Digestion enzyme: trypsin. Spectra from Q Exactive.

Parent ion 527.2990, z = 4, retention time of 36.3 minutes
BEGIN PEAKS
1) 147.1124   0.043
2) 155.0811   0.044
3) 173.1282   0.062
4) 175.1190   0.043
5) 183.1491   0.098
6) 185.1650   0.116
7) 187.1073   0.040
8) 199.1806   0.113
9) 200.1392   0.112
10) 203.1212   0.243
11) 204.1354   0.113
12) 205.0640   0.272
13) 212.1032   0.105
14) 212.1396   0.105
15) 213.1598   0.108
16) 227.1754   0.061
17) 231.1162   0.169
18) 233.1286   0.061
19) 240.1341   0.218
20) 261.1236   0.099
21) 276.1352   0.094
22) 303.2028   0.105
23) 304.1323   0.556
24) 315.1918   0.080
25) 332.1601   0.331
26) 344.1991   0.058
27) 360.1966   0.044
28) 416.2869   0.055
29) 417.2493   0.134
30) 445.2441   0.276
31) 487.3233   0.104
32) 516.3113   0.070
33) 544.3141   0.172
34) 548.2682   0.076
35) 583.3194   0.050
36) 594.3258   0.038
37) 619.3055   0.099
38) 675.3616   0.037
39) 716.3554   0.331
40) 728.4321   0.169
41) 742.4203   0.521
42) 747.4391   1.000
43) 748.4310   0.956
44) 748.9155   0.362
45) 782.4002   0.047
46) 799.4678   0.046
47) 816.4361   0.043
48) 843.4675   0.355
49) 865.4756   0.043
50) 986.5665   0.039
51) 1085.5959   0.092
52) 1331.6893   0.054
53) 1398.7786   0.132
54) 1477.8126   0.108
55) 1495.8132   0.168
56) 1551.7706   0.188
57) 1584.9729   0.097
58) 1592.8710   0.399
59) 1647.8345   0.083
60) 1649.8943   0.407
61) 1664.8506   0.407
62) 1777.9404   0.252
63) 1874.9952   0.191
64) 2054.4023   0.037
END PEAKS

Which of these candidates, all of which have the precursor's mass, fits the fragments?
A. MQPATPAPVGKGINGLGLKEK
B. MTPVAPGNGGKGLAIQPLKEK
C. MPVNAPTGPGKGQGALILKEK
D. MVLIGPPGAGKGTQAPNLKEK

Candidate D. Count of matched b and y ions: 1 for A, 1 for B, 1 for C and 10 for D.

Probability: 0.99
Peak identities:
* 1649.8943 = y17
* 1592.8710 = y16
* 203.1212 = a2
* 231.1162 = b2
* 728.4321 = y6
* 1495.8132 = y15
* 1398.7786 = y14
* 1477.8126 = y15-18
* 1085.5959 = y10
* 344.1991 = b3
* 799.4678 = y7
* 816.4361 = y17-18^2
* 147.1124 = y1